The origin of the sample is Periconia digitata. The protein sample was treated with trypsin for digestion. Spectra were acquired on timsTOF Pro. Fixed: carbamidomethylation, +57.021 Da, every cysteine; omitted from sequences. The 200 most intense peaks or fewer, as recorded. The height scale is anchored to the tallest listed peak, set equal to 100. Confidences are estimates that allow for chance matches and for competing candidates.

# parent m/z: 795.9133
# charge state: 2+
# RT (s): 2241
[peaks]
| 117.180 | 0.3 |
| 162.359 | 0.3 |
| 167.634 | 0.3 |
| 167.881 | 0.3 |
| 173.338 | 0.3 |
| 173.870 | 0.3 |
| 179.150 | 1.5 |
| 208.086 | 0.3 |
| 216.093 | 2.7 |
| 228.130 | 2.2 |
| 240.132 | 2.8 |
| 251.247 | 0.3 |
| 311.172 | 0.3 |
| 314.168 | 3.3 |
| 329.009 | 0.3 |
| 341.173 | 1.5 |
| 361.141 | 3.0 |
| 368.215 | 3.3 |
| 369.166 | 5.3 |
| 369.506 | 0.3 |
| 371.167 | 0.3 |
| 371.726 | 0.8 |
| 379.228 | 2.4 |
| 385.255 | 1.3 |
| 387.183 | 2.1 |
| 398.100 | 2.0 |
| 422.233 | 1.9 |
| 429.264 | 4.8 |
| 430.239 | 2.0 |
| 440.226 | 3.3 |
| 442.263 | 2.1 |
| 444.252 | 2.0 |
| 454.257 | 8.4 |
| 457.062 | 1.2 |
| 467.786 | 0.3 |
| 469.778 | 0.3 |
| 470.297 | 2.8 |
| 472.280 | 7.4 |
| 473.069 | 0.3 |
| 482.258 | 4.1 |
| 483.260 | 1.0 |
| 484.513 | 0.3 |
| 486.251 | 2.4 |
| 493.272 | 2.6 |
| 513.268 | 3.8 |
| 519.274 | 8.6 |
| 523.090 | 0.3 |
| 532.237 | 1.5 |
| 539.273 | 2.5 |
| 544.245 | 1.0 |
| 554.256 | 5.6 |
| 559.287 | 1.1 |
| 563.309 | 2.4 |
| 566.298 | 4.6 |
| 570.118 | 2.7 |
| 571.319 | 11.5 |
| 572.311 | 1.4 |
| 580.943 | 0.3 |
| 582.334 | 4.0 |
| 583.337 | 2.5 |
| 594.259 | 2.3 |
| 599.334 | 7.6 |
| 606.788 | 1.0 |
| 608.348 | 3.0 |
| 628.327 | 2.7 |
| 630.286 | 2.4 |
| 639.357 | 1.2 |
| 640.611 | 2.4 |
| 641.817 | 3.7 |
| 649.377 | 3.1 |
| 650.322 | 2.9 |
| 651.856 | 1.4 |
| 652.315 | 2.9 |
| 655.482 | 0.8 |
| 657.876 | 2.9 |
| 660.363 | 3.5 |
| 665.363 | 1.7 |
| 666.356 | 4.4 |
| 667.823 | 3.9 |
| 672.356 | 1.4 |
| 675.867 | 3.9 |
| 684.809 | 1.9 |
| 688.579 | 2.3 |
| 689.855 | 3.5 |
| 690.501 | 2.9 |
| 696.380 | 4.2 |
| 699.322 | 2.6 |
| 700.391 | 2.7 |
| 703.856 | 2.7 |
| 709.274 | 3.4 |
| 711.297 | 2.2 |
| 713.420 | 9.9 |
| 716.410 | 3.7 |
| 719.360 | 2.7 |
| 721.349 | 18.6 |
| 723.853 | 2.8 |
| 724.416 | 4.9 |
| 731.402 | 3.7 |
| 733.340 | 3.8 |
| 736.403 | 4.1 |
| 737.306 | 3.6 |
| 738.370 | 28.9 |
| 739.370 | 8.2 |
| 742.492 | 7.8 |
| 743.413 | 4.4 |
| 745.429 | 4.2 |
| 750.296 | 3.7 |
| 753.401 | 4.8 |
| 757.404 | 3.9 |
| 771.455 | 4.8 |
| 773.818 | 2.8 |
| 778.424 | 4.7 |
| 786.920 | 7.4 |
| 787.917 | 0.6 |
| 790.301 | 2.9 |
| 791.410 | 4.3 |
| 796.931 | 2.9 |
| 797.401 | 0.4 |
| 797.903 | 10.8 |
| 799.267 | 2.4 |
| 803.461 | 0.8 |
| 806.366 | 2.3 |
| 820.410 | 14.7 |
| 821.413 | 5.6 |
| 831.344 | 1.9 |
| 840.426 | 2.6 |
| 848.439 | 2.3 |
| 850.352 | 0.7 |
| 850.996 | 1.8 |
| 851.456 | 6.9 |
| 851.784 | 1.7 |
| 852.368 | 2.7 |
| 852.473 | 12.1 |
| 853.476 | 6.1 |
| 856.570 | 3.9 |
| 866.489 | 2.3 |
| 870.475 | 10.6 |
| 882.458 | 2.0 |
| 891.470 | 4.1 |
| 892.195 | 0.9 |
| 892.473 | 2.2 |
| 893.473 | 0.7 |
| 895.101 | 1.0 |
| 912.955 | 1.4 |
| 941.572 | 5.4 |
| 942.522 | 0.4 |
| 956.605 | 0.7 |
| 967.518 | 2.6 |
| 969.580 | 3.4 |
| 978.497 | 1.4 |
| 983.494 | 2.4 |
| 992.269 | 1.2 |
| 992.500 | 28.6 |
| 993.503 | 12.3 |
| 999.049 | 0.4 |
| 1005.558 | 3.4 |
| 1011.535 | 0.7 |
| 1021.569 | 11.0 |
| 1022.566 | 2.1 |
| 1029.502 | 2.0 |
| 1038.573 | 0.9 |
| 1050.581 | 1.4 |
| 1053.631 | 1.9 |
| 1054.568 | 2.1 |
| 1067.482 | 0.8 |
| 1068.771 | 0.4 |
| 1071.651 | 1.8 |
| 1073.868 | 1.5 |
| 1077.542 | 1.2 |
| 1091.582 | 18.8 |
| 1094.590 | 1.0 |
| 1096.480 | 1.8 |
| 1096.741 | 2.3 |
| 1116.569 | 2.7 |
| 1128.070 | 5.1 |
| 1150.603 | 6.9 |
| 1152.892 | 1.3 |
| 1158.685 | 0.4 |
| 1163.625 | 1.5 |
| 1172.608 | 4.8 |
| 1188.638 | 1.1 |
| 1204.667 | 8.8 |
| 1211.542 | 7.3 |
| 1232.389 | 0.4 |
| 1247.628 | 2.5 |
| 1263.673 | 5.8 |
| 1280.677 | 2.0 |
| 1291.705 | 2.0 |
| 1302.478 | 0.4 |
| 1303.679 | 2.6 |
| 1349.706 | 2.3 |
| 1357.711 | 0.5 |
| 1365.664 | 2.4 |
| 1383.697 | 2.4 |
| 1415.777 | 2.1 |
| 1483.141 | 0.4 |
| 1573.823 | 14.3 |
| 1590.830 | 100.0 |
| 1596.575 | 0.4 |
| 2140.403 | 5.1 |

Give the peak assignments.
b4 = 387.183, y4-H2O = 444.252, b5-H2O = 482.258, b5-H2O iso1 = 483.260, y5 = 519.274, b6 = 599.334, y6 = 650.322, y14-NH3 2+ = 666.356, b7 = 700.391, y7 = 721.349, y15 2+ = 731.402, b8-H2O = 753.401, prec-H2O 2+ = 786.920, y8 = 820.410, y8 iso1 = 821.413, b9-H2O = 852.473, b9-H2O iso1 = 853.476, b9 = 870.475, y9 = 891.470, y9 iso1 = 892.473, y9 iso2 = 893.473, y10 = 992.500, y10 iso1 = 993.503, b11-H2O = 1054.568, y11 = 1091.582, y12 = 1204.667, y13 = 1291.705, b14 = 1357.711, prec = 1590.830

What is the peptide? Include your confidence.
EIGSIVTAVAMGDLSK, 99%

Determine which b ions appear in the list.
b4, b6, b7, b9 and b14.

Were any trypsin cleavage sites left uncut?
Missed cleavages: none.